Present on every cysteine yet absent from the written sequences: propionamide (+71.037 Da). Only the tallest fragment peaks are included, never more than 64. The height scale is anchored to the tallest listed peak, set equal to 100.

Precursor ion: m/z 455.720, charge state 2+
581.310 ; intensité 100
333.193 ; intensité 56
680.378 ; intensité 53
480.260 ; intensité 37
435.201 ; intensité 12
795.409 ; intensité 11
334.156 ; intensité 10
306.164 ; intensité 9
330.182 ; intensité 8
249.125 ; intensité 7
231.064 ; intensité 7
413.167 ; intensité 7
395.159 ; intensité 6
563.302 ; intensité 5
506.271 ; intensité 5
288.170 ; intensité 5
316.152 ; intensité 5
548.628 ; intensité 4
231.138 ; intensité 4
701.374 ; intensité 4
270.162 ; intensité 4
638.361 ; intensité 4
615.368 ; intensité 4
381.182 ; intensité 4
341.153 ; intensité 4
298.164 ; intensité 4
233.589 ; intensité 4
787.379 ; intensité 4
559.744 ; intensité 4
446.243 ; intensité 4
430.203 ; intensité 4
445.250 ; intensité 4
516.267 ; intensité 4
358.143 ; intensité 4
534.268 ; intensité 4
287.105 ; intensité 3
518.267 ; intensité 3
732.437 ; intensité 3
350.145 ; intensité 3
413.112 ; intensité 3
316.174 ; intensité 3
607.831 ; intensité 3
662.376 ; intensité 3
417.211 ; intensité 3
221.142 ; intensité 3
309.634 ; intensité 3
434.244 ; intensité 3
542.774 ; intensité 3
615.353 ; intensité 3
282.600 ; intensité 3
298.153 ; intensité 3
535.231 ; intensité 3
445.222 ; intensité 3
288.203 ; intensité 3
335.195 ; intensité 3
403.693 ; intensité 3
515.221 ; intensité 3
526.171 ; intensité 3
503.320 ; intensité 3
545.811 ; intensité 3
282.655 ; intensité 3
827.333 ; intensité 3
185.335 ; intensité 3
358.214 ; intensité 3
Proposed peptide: DDVTFWK
Conf.: 0.99
Alternative assignments: none
Calculated monoisotopic mass: 909.4232 Da | Share of listed intensity explained: 65% | Backbone bonds with an ion: 5 of 6 | Organism: Homo sapiens | Measured neutral mass: 909.425 Da | Cleavage: one end was not made by the enzyme
Ions assigned:
231.06	b2
249.13	internal TF
306.16	internal FW-CO
316.15	internal DVT
333.19	y2
334.16	internal FW
413.17	b4-H2O
435.20	internal TFW
480.26	y3
563.30	y4-H2O
581.31	y4
662.38	y5-H2O
680.38	y5
795.41	y6

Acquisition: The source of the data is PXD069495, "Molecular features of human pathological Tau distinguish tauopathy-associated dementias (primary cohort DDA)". In terms of species, the sample is from Homo sapiens. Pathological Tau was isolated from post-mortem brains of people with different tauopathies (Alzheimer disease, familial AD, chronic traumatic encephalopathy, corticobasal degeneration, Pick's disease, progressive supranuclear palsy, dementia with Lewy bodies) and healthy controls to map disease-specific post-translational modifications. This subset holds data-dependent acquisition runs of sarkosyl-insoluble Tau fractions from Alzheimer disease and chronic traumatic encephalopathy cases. Experimental condition: material: cerebral cortex; clinical group: Alzheimer disease; extract: sarkosyl-insoluble fraction. Digestion was done with trypsin. Spectra from timsTOF Pro.